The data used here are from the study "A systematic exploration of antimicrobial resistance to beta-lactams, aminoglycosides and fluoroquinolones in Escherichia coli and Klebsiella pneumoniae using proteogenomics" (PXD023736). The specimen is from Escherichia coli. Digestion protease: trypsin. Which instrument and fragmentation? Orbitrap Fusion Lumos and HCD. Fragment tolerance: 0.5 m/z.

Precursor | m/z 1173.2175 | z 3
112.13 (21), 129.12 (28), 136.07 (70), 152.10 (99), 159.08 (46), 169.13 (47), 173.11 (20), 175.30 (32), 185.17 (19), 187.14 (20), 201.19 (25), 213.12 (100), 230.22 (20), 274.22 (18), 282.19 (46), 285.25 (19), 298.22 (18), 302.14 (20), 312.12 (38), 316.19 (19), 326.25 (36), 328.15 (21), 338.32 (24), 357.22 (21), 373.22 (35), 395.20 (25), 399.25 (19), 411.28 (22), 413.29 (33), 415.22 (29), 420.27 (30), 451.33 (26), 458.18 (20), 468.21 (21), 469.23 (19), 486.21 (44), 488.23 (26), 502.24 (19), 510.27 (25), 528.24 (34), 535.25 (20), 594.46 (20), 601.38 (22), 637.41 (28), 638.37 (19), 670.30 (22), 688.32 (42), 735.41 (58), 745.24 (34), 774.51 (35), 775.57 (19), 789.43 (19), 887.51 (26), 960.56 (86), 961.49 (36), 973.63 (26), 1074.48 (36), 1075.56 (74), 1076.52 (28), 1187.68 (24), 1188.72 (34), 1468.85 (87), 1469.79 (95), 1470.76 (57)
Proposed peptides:
1. SDPDLC[+57.0215]MQLDAWDAETSIPALLN[+0.9840]GEHSVLYR (more likely than not, 70%)
Interpreted peaks: 1469.79 = y(13) | 960.56 = y(8) | 1075.56 = y(9) | 136.07 = imm Y | 735.41 = y(13)++ | 1470.76 = y(13) M+1 | 159.08 = imm W | 282.19 = b(3)-H2O | 688.32 = b(6) | 961.49 = y(8) M+1 | 774.51 = y(6) | 1188.72 = y(10) | 528.24 = b(5) | 175.30 = y(1) | 415.22 = b(4) | 1076.52 = y(9) M+1 | 637.41 = y(5) | 451.33 = y(3) | 510.27 = b(5)-H2O | 338.32 = y(2) | 670.30 = b(6)-H2O | 775.57 = y(6) M+1 | 185.17 = b(2)-H2O